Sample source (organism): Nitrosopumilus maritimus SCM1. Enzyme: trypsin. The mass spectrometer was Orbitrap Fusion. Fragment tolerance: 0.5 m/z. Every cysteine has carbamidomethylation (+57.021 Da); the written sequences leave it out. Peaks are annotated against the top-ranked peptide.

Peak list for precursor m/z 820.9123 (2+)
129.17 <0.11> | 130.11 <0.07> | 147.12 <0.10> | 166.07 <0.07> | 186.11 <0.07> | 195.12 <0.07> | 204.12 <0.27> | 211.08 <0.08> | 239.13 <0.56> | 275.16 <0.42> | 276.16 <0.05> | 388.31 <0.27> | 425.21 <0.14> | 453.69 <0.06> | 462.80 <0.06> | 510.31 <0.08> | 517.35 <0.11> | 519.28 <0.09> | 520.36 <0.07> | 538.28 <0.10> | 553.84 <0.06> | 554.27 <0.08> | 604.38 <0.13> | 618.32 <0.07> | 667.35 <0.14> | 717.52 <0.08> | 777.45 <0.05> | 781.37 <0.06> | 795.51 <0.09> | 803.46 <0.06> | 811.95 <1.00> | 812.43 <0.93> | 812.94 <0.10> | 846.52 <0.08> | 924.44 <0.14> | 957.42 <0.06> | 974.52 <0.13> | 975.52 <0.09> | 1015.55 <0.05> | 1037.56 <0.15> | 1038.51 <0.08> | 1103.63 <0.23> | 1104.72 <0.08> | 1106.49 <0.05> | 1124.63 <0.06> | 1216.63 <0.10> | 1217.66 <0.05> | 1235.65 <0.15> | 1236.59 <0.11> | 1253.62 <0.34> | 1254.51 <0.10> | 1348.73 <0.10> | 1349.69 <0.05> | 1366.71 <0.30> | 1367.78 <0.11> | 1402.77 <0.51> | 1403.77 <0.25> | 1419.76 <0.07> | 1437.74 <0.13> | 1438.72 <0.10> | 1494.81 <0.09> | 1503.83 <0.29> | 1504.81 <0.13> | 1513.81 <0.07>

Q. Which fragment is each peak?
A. 129.17 -> y1-H2O, 147.12 -> y1, 186.11 -> y2-H2O, 204.12 -> y2, 211.08 -> a2, 239.13 -> b2, 275.16 -> y3, 388.31 -> y4, 425.21 -> b4, 462.80 -> b8^2, 510.31 -> a5, 517.35 -> y5, 519.28 -> b9^2, 538.28 -> b5, 604.38 -> y6, 667.35 -> b6, 717.52 -> y7, 777.45 -> b7-H2O, 795.51 -> b7, 811.95 -> precursor-H2O^2, 846.52 -> y8, 924.44 -> b8, 957.42 -> y9-NH3, 974.52 -> y9, 975.52 -> y9 13C, 1037.56 -> b9, 1038.51 -> b9 13C, 1103.63 -> y10, 1104.72 -> y10 13C, 1106.49 -> b10-H2O, 1124.63 -> b10, 1216.63 -> y11, 1217.66 -> y11 13C, 1235.65 -> b11-H2O, 1253.62 -> b11, 1254.51 -> b11 13C, 1348.73 -> b12-H2O, 1366.71 -> b12, 1367.78 -> b12 13C, 1402.77 -> y13, 1403.77 -> y13 13C, 1419.76 -> b13-H2O, 1437.74 -> b13, 1438.72 -> b13 13C, 1494.81 -> b14, 1503.83 -> y14, 1504.81 -> y14 13C

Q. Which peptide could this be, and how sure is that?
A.
- HTGEIEQELSEIAGK, firm, 99%